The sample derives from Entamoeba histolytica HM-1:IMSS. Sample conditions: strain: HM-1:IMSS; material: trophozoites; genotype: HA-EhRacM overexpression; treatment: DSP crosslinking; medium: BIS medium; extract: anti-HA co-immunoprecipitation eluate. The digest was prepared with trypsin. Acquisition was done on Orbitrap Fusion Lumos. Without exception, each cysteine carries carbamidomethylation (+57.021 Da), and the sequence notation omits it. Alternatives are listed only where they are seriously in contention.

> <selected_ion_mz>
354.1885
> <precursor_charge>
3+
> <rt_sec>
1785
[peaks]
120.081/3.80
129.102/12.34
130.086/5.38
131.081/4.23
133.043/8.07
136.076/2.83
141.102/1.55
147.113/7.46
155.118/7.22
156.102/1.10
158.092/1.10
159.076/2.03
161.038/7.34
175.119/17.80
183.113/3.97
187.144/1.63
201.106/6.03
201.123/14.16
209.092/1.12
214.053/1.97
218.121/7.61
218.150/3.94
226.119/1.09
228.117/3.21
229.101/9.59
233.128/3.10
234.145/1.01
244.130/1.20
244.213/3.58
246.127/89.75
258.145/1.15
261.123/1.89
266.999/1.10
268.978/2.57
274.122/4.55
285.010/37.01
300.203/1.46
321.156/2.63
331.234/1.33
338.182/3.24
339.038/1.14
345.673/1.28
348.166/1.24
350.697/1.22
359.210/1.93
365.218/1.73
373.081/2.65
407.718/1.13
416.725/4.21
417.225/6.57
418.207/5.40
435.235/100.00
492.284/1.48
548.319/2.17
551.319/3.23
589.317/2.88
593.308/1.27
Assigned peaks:
  147.113 y1 +K
  218.150 y2 +A
  331.234 y3 +L
  589.317 y5 +EE
  359.210 y6^2 +K
  416.725 y7^2 +D
  129.102 y1-H2O
  130.086 y1-NH3
  350.697 y6-NH3^2
  407.718 y7-H2O^2
  201.123 a2
Potential peptides:
  DIDKEELAK (90%)
Formula: C45H77N11O18 | Calculated mass: 1059.5448 Da | Organism: Entamoeba histolytica | Residues the ladder does not order: D1-I2